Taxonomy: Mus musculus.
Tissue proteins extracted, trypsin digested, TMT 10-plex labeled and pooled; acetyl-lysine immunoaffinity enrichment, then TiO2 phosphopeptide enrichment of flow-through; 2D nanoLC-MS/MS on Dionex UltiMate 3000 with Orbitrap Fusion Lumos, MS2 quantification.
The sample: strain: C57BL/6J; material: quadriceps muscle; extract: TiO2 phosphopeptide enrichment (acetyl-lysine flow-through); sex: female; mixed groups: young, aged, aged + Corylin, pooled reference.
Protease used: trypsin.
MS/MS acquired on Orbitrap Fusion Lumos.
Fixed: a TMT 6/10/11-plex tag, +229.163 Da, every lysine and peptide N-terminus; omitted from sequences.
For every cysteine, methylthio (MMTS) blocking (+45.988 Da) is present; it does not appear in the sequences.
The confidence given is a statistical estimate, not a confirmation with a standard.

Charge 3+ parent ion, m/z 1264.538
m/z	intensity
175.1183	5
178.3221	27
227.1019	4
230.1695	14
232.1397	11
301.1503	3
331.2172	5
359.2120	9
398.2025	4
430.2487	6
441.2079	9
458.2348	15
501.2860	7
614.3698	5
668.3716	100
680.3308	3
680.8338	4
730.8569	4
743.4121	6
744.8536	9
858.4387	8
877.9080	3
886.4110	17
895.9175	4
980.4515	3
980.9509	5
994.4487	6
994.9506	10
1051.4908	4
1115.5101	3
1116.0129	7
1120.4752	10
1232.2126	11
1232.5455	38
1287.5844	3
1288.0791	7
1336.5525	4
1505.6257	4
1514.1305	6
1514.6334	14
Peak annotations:
mz,ion
175.1183,y1+ +R
232.1397,y2+ +G
458.2348,y4+ +PE
668.3716,y6+ +PL
1120.4752,y10+
1336.5525,y12+ +TD
359.2120,b1+ +E
430.2487,b2+ +A
501.2860,b3+ +A
614.3698,b4+ +L
743.4121,b5+ +E
858.4387,b6+ +D
680.3308,b10++
744.8536,b11++ +E
441.2079,y4-NH3+
886.4110,b14-H3PO4++
994.4487,b16-H3PO4++
1115.5101,b18-H3PO4++
1287.5844,b21-H3PO4++
331.2172,a1+
227.1019,internal PE
230.1695,intact tag
680.8338,b10++ isotope
994.9506,b16-H3PO4++ isotope
1116.0129,b18-H3PO4++ isotope
1288.0791,b21-H3PO4++ isotope
Matches:
- EAALEDRESEEVS(ph)DSELEQTDSCTDPLPEGR	highly likely
- EAALEDRESEEVSDS(ph)ELEQTDSCTDPLPEGR	less likely
The fragments leave the site open.
Mods: phosphorylation on S13 | Molecular formula: C146[13C]4H241N39[15N]O68PS2 | Calculated monoisotopic mass: 3790.5913 Da | Matched intensity: 69% | Cleavages seen: 14 of 30 | Species: Mus musculus | Residues whose order the peaks leave open: R7-E10, V12-Q19, T20-D21, S22-D25, P26-L27, P28-E29